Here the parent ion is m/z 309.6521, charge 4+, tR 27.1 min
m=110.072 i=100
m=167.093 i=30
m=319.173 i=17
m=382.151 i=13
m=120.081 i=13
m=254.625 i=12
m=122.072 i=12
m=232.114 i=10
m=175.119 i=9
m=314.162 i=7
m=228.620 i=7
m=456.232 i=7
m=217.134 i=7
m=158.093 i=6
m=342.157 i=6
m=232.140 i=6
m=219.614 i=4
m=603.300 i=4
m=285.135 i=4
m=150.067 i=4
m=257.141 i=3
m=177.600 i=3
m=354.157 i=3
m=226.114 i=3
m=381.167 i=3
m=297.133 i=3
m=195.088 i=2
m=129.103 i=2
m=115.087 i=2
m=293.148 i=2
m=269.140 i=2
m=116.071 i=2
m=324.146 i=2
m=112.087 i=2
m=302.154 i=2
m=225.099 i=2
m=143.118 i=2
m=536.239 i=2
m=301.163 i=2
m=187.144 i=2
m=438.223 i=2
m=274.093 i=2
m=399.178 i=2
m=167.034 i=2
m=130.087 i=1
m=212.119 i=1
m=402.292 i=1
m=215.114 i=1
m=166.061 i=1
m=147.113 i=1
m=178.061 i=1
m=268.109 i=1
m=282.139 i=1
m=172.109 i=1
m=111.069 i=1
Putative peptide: (+57.02)-HFGHPFHSGR, moderate; or H(+57.02)FGHPFHSGR, very low
From protein: Histidine-rich glycoprotein (hrg, A0A915VF08) | Taxon: Equus caballus | Precursor neutral mass: 1234.579 Da
Marked peaks, assuming the first: {"110.07": "Imm-H", "167.09": "a1", "319.17": "y3", "120.08": "Imm-F", "175.12": "y1", "314.16": "a2", "228.62": "y4++", "456.23": "y4", "158.09": "y1-NH3", "342.16": "b2", "232.14": "y2", "219.61": "y4-H2O++", "603.30": "y5", "285.14": "internal FH", "257.14": "internal FH-CO", "381.17": "b3-H2O", "195.09": "b1", "293.15": "y5-H2O++", "324.15": "b2-H2O", "112.09": "Imm-R-NH3", "302.15": "y5++", "225.10": "internal HS", "536.24": "b4", "301.16": "y3-H2O", "438.22": "y4-H2O", "399.18": "b3", "215.11": "y2-NH3"}

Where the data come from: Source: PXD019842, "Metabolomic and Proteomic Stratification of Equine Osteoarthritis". The sample was obtained from Equus caballus. enzyme=trypsin. Note that the instrument was Q Exactive.